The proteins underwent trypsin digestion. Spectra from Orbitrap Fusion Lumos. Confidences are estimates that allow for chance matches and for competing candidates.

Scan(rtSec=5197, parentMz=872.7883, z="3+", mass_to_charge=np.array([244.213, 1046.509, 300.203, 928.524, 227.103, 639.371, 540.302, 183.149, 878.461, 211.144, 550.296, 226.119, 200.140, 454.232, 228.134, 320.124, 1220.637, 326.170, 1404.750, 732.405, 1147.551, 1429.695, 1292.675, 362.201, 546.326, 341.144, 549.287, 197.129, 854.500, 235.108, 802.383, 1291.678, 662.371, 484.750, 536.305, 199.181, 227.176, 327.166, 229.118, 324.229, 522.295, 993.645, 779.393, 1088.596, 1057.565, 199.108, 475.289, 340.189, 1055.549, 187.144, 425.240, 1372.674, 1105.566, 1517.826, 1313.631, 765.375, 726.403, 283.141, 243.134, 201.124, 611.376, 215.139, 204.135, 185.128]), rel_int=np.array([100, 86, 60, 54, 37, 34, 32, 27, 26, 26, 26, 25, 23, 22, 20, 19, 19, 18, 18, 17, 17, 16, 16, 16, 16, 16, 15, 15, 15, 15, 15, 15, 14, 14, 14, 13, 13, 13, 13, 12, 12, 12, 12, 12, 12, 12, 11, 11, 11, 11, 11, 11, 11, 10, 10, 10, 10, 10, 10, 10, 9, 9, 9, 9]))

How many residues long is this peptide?
Its length is 23 residues.

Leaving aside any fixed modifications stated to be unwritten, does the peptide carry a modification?
No modifications to list.

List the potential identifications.
VPEVPQDIPLVGPQTPFGFRPYY
ID confidence: 99%

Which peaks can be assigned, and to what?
[(197.129, "b2"), (283.141, "int GPQ"), (324.229, "int IPL"), (326.170, "b3"), (327.166, "int PQT"), (341.144, "int PQD"), (425.240, "b4"), (454.232, "int EVPQ"), (522.295, "b5"), (765.375, "b7"), (802.383, "y6"), (878.461, "b8"), (1046.509, "y8"), (1088.596, "b10"), (1147.551, "y9"), (1372.674, "y11"), (1429.695, "y12")]

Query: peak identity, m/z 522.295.
m/z 522.295 is assigned as b5, that is, the first 5 residues (VPEVP), charge 1+.

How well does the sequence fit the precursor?
The m/z calculates to 872.7881, so the error is +0.3 ppm.

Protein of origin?
Uncharacterized protein (EHI_182730, C4LV54), residues 141 to 163.